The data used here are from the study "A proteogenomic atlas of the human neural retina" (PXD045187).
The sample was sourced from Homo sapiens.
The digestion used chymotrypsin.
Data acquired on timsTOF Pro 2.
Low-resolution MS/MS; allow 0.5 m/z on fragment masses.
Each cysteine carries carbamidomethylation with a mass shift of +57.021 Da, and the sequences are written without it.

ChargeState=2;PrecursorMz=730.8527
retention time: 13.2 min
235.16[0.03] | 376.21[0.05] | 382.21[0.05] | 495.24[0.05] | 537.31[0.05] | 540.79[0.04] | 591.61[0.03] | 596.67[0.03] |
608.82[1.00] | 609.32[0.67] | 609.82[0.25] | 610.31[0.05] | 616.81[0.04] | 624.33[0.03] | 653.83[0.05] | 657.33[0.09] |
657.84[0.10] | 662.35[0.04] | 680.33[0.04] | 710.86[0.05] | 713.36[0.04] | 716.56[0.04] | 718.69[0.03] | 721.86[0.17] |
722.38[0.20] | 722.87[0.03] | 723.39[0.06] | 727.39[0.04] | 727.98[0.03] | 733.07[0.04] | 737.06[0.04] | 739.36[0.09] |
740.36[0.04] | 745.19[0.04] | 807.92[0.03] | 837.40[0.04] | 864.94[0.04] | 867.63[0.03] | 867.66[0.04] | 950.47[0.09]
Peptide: FPHELDGQGARPH (almost certain)
Modified residues: none; Monoisotopic mass: 1459.6957 Da; Precursor mass error: -3.3 ppm; Share of listed intensity explained: 48%; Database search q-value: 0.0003; Protein: Microtubule-associated protein 1A (MAP1A, P78559); Species: Homo sapiens; Order not fixed by the main ion series: G7-Q8, G9-H13
Peak labels:
235.16 → y2-18
382.21 → b3
537.31 → y5
608.82 → y11^2
624.33 → b5
657.33 → y12^2
721.86 → precursor-18^2
722.38 → y7
739.36 → b6
740.36 → b6 iso1
837.40 → y8
950.47 → y9